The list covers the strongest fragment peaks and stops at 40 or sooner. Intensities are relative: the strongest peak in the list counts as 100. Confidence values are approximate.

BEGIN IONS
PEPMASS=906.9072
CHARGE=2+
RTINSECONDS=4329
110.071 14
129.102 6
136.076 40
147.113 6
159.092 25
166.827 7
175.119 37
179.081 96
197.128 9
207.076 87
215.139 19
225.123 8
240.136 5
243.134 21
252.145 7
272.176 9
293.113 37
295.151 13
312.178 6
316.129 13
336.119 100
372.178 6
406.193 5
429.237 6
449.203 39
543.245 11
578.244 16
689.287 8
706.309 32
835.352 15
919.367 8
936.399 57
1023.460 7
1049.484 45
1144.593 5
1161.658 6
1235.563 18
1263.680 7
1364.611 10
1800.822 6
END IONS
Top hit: [Carbamyl]-YEIEWITEYAC[Carbamidomethyl]HR (secure)
Modified residues: carbamylation on the N-terminus and carbamidomethylation on C11; Calculated monoisotopic mass: 1811.7937 Da; Matched intensity: 91%; Protein match: Cation-independent mannose-6-phosphate receptor (IGF2R, P11717); Residues: 308-320; Protein's organism: Homo sapiens
Assigned peaks:
- 175.119: y1
- 312.178: y2
- 543.245: y4
- 706.309: y5
- 835.352: y6
- 936.399: y7
- 1049.484: y8
- 1235.563: y9
- 1364.611: y10
- 207.076: b1
- 336.119: b2
- 449.203: b3
- 578.244: b4
- 295.151: y2-NH3
- 689.287: y5-NH3
- 919.367: y7-NH3
- 179.081: a1
- 197.128: int IT-H2O
- 215.139: int IT
- 225.123: int EI-H2O
- 243.134: int EI
- 293.113: int EY
- 316.129: int EW
- 372.178: int EIE
- 110.071: Imm-H
- 136.076: Imm-Y
- 159.092: Imm-W

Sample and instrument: The origin of the sample is Homo sapiens. Conditions of this sample: clinical group: histologically normal; time: adult; material: monocytes; extract: basic reversed-phase peptide fractionation; method: basic reversed-phase fractionation, LTQ Orbitrap Velos; fraction: 11. Digestion was done with trypsin. Fragment ions were generated by HCD.